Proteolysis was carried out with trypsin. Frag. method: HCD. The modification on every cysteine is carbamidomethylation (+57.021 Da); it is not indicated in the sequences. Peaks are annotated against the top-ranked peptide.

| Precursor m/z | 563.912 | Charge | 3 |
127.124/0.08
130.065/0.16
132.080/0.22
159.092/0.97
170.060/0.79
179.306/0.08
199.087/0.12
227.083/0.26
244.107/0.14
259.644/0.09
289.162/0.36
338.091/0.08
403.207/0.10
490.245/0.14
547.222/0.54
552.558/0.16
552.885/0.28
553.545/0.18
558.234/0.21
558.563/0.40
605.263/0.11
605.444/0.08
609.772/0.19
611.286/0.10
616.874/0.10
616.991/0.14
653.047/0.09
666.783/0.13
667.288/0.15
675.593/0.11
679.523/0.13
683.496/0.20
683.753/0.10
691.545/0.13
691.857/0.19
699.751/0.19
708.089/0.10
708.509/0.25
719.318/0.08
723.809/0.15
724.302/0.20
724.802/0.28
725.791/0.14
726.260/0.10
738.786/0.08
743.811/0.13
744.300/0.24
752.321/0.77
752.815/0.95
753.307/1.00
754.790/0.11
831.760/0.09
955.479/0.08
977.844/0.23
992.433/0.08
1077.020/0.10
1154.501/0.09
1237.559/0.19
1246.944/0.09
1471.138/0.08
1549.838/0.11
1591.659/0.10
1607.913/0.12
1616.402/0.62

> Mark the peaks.
y2+ 289.162
y3+ 403.207
y4+ 490.245
y5+ 605.263
y6+ 719.318
y10++ 609.772
y11++ 666.783
y12++ 723.809
y13++ 752.321
b2+ 244.107
y13-NH3++ 743.811
prec-NH3+++ 558.234
imm(W) 159.092
y11++ isotope 667.288

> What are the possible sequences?
1. WGNNNRDNNN[+0.9840]SNNR, probability 0.90